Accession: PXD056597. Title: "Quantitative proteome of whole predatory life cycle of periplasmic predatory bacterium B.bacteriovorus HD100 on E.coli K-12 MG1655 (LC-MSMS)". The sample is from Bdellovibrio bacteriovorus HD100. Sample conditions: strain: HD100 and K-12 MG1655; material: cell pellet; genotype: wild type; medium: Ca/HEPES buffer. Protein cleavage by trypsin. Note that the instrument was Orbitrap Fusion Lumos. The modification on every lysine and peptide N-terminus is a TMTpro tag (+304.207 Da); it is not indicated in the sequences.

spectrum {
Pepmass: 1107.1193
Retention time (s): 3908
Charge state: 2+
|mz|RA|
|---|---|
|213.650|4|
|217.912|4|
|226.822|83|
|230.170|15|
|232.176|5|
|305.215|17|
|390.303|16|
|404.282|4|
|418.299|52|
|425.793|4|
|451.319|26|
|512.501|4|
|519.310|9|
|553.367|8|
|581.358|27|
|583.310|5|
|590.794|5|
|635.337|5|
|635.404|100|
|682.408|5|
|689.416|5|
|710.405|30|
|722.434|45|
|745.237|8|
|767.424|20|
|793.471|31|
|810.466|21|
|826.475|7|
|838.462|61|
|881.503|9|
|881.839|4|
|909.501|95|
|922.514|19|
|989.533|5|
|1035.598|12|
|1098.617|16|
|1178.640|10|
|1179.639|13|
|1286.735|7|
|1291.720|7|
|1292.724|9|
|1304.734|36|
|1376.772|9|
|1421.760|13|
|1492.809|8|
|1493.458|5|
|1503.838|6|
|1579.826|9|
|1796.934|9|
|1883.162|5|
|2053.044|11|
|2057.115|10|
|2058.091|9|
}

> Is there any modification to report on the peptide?
No, none.

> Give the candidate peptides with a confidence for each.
{"LYEGAAPTAIEASPSK": 0.99}

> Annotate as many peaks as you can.
305.215 cleaved tag; 390.303 a1; 418.299 b1; 451.319 y1; 553.367 a2; 581.358 b2; 583.310 int. PTAIEA; 635.404 y3; 682.408 a3; 710.405 b3; 722.434 y4; 767.424 b4; 793.471 y5; 810.466 a5; 838.462 b5; 881.503 a6; 909.501 b6; 922.514 y6; 1035.598 y7; 1178.640 b9; 1179.639 b9 isotope; 1286.735 y10-H2O; 1291.720 b10; 1292.724 b10 isotope; 1304.734 y10; 1503.838 y13

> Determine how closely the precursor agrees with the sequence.
Theory gives m/z 1107.1191; the error is then +0.2 ppm.